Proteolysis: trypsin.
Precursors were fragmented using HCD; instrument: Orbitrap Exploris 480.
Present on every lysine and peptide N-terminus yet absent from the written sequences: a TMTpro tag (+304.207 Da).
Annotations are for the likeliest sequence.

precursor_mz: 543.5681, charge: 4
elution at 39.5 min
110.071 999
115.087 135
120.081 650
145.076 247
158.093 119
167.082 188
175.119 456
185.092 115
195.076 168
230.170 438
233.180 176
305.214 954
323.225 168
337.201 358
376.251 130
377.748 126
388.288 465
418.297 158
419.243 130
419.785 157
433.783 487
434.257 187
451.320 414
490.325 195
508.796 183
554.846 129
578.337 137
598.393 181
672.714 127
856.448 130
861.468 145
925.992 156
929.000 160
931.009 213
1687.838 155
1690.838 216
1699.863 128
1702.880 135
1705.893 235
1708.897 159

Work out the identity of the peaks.
y1+ +K 451.320, y2+ +F 598.393, y3++ +R 377.748, y5++ +FD 508.796, b1+ +A 376.251, b5++ 578.337, immonium F 120.081, intact tag 305.214

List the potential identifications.
* AKMTDFDRFK 0.99

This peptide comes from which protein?
Large ribosomal subunit protein eL14 (RPL14, P50914), residues 102 to 111.

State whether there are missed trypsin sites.
2, after K2 and R8.

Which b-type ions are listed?
b1 and b5.